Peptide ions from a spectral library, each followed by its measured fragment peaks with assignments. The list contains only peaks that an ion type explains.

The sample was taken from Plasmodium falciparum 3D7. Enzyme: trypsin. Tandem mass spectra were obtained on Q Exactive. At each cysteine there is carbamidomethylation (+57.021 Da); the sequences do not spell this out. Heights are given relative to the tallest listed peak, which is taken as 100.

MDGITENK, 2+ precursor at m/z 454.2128
peak(129.102, 38) "y1-H2O"
peak(130.086, 9) "y1-NH3"
peak(143.118, 8) "internal GI-CO"
peak(147.113, 11) "y1"
peak(171.112, 2) "internal GI"
peak(219.080, 25) "a2"
peak(231.098, 12) "internal TE"
peak(243.146, 2) "y2-H2O"
peak(244.129, 14) "y2-NH3"
peak(247.075, 31) "b2"
peak(254.149, 2) "internal GIT-H2O"
peak(261.156, 67) "y2"
peak(272.161, 5) "internal GIT"
peak(304.096, 27) "b3"
peak(345.142, 5) "internal TEN"
peak(372.188, 16) "y3-H2O"
peak(387.188, 4) "internal DGIT"
peak(474.220, 3) "y4-NH3"
peak(491.246, 78) "y4"
peak(604.333, 5) "y5"
peak(661.349, 99) "y6"
peak(758.371, 14) "y7-H2O"
peak(776.379, 100) "y7"
P(correct): 99%